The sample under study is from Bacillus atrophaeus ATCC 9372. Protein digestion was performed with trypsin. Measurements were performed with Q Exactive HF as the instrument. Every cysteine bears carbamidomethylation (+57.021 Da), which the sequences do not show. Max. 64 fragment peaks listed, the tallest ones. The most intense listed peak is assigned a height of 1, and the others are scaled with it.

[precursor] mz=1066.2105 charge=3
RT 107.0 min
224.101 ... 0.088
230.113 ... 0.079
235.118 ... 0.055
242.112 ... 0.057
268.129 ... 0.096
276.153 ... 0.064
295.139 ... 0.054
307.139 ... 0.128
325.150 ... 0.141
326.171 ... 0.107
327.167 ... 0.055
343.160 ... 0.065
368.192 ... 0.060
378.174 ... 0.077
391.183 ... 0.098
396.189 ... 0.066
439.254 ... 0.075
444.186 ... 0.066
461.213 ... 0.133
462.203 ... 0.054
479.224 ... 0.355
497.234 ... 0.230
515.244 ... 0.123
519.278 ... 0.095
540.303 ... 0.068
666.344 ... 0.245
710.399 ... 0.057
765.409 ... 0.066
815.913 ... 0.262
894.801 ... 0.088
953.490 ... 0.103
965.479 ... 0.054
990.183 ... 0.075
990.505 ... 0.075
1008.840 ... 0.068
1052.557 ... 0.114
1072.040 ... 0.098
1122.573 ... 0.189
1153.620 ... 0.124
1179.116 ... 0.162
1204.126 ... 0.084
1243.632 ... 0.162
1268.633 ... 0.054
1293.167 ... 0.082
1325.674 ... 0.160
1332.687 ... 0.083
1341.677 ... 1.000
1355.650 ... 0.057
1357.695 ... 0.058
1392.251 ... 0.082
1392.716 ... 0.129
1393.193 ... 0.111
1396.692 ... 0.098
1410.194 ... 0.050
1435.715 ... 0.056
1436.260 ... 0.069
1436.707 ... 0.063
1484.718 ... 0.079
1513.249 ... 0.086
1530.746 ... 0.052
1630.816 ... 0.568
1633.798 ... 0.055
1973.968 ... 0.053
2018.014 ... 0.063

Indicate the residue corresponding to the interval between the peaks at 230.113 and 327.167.
That is a gap of 97.054, so it matches proline (P) (residue mass 97.053).

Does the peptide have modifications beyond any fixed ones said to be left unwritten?
No modifications to list.

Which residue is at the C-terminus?
K = lysine.

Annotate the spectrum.
ion	m/z
y_2 +EK	276.153
y_3 +D	391.183
y_4 +K	519.278
y_5 +F	666.344
y_6 +V	765.409
y_9 +QFL	1153.620
y_10 +D	1268.633
y_11 +G	1325.674
y_12 +A	1396.692
y_14 +PH	1630.816
y_14++	815.913
y_19++	1072.040
y_20++ +T	1122.573
y_21++ +I	1179.116
y_22++ +E	1243.632
y_23++ +V	1293.167
y_24++ +P	1341.677
y_26++ +ST	1435.715
y_28+++ +GP	1008.840
b_3 +TAG	230.113
b_4 +P	327.167
b_6 +ST	515.244
b_10	953.490
y_24-H2O++	1332.687
b_5-H2O	396.189
b_6-H2O	497.234
internal GPS-H2O	224.101
internal PH	235.118
internal GPS	242.112
internal NEV-H2O	325.150
internal PVE	326.171
internal NEV	343.160
internal PVEI	439.254
internal PVEIT	540.303

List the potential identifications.
TAGPSTPVEITGLNEVPHAGDQFLVFKDEK
Confidence: 0.99